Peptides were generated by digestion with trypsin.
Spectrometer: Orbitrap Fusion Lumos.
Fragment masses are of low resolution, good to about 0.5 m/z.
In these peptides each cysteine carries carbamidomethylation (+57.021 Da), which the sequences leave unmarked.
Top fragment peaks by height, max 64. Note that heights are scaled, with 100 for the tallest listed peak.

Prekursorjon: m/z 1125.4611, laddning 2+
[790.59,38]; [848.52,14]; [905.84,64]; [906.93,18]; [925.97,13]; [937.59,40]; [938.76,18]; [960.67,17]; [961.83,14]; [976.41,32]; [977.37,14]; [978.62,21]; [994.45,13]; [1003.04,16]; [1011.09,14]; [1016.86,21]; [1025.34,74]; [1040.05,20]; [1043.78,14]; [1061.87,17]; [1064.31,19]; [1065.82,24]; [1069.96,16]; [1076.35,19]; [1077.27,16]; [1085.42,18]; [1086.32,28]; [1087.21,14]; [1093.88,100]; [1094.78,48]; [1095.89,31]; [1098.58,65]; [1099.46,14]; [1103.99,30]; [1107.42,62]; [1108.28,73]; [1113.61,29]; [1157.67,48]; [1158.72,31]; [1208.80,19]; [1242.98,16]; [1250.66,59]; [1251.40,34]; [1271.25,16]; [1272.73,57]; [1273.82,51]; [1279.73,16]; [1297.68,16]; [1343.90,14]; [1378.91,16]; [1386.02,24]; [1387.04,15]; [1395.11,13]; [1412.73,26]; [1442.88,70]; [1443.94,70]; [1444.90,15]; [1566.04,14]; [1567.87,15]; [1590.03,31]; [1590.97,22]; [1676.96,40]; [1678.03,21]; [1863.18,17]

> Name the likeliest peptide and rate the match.
NSWGESFGLDGYFYM(ox)EM(ox)GK
Estimated probability: 0.99

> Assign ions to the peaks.
1025.34 y17²⁺ | 1442.88 y12 | 1272.73 y10 | 1273.82 y10 isotope | 1157.67 y9 | 937.59 y7 | 1676.96 y14 | 790.59 y6 | 1158.72 y9 isotope | 1590.03 y13 | 1590.97 y13 isotope | 978.62 b9 | 1678.03 y14 isotope | 938.76 y7 isotope | 960.67 b9-H2O | 848.52 b8-NH3

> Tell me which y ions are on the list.
y6, y7, y9, y10, y12, y13, y14 and y17.

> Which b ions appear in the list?
b9.

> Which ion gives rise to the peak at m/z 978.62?
Ion: b9. m/z: 978.62. Corresponds to the first 9 residues (NSWGESFGL), charge 1+.